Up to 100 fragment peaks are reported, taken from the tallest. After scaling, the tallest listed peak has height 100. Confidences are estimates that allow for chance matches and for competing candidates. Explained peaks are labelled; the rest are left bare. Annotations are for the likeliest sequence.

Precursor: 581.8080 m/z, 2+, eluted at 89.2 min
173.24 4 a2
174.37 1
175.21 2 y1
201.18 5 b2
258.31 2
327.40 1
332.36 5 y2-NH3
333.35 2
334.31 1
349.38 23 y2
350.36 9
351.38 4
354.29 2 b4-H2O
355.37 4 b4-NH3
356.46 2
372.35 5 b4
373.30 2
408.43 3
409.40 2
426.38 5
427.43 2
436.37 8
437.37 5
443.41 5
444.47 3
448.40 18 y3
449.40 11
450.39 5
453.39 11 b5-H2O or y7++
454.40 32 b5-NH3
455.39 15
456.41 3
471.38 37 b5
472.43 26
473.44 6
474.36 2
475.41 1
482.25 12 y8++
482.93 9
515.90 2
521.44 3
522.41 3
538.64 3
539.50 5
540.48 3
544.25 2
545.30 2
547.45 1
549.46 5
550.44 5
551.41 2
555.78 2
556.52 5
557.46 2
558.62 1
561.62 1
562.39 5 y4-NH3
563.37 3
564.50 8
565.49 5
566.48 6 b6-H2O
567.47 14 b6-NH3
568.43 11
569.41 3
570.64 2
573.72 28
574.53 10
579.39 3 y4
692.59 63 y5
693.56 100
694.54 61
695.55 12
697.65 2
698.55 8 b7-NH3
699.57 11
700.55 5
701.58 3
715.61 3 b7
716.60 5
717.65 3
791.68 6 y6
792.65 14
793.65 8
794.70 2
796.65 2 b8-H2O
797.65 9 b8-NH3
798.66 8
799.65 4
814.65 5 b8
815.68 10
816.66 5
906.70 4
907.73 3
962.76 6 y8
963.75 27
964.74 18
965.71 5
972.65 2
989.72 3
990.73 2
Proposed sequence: SLGNVIMVC(pam)R (confidence 90%)
PTMs: propionamide on C9; Precursor error: +1.4 ppm; Share of listed intensity explained: 34%; Backbone bonds with an ion: 7 of 9; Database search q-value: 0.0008; Source protein: Complement factor H (CFH, P08603); Location: 58-67; Organism: Homo sapiens; Measured neutral mass: 1161.601 Da; Order not fixed by the main ion series: S1-L2, G3-N4

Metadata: The sample originates from Homo sapiens. Sample conditions: material: carotid atherosclerotic plaque tissue; clinical group: carotid atherosclerosis; method: SDS-PAGE in-gel tryptic digest, label-free LC-MS/MS; fraction: gel band 3. The sample was digested using trypsin. Fragmentation technique: CID. The fragment scans are low resolution (about ±0.5 m/z).